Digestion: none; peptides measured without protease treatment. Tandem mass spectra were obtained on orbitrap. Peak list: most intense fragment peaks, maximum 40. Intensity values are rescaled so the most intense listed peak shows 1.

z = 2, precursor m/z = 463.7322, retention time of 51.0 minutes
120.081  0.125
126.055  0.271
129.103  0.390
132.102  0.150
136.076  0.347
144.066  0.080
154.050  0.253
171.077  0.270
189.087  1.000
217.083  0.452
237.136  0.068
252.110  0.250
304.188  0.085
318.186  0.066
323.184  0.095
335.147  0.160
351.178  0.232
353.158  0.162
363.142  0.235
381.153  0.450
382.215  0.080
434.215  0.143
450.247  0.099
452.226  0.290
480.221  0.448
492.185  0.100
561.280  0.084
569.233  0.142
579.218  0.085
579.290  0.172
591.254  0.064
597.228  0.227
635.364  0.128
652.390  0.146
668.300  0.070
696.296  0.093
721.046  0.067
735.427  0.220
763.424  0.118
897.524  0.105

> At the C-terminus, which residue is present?
Leucine or isoleucine (L/I).

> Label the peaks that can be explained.
y1	132.10
a2	189.09
b2	217.08
internal GGH	252.11
internal GGHV	351.18
internal EGGH	381.15
a6	569.23
b6-H2O	579.22
b6	597.23
a7	668.30
b7	696.30

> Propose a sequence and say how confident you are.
{"SEEGGHVVL": 0.99}

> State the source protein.
Laminin subunit alpha-3 (LAMA3, Q16787), residues 3162 to 3170.

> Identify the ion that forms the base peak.
Ion: a2. m/z: 189.087. Corresponds to the first 2 residues (SE), charge 1+, minus CO.